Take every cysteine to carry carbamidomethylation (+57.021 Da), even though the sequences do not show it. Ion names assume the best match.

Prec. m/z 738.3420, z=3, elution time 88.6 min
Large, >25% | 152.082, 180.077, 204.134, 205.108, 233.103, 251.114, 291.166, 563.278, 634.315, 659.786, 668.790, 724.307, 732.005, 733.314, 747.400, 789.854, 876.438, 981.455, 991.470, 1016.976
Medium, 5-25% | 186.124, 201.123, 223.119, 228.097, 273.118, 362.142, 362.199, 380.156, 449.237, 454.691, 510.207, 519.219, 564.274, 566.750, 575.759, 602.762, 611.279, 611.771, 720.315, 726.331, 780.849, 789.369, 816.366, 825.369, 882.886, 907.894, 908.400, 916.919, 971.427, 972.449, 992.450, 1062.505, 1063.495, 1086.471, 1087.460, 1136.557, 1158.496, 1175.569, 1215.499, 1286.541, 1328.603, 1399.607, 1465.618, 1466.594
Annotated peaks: 204.13 = y2 | 291.17 = y3 | 362.20 = y4 | 449.24 = y5 | 563.28 = y6 | 634.32 = y7 | 747.40 = y8 | 876.44 = y9 | 991.47 = y10 | 1062.51 = y11 | 1175.57 = y12 | 916.92 = y17^2 | 981.46 = y18^2 | 1016.98 = y19^2 | 611.77 = b10^2 | 1466.59 = b12 | 882.89 = b15^2 | 186.12 = y2-H2O | 972.45 = y18-H2O^2 | 602.76 = b10-H2O^2 | 273.12 = int(ANS)
Suggested sequence: (carb)-HAEQERDELADEIANSASGK
Confidence: moderate
Competing matches: none close
Observed mass: 2212.004 Da

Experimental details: Taxonomy: Mus musculus. Recorded for this sample: material: whole brain lysate immunoprecipitate; treatment: control IgG IP; extract: gel plug in-gel tryptic digest. Protein cleavage by trypsin. Setup: Q Exactive Plus, HCD.